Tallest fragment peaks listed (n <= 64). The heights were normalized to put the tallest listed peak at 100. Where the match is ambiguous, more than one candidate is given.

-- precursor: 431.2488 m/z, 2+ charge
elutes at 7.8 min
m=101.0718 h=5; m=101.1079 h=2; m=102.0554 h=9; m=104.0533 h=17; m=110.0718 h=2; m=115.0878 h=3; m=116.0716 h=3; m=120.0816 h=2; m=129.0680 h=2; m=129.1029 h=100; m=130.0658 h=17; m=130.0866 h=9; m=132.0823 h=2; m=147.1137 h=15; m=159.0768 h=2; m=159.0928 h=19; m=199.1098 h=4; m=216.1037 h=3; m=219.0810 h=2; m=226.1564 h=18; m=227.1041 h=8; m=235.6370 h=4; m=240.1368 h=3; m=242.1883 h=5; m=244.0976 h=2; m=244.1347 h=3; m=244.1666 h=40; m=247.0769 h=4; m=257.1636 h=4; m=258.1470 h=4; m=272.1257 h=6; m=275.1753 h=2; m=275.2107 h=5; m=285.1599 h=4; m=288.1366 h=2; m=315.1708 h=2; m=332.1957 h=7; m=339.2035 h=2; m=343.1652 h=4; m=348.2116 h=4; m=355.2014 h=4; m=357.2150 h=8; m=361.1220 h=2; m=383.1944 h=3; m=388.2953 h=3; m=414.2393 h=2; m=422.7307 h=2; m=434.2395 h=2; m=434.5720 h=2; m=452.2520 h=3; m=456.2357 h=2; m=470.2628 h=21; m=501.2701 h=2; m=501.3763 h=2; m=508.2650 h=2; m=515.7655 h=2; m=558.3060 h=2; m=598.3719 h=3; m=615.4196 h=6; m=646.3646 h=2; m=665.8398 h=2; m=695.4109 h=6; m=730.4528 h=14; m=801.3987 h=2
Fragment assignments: y1 (147.1137); y2 (275.2107); y3 (388.2953); y4 (501.3763); y5 (615.4196); y6 (730.4528); b2 (247.0769); b3 (361.1220); y1-H2O (129.1029); y1-NH3 (130.0866); y6-NH3++ (357.2150); a2 (219.0810); parent-NH3++ (422.7307); imm K (101.1079); imm M (104.0533)
Candidate peptides:
- MDNLIKK 99%
Formula: C37H68N10O11S
Mass error: +4.7 ppm
Matched intensity: 42%
Cleavages seen: 6 of 6
From protein: Predicted pyrophosphatase (DEACI_2815, A0A8S0XCG6)
Precursor neutral mass: 860.483 Da
Stretches of unproven order: none

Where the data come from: Sample species: Acididesulfobacillus acetoxydans. The sample: strain: DSM 29876; material: cells; medium: anoxic basal medium with glycerol and yeast extract; time: mid-exponential phase; treatment: nitrate as electron acceptor (20 mM nitrate). The digest was prepared with trypsin. MS2 spectra: HCD, acquired on Orbitrap Exploris 480.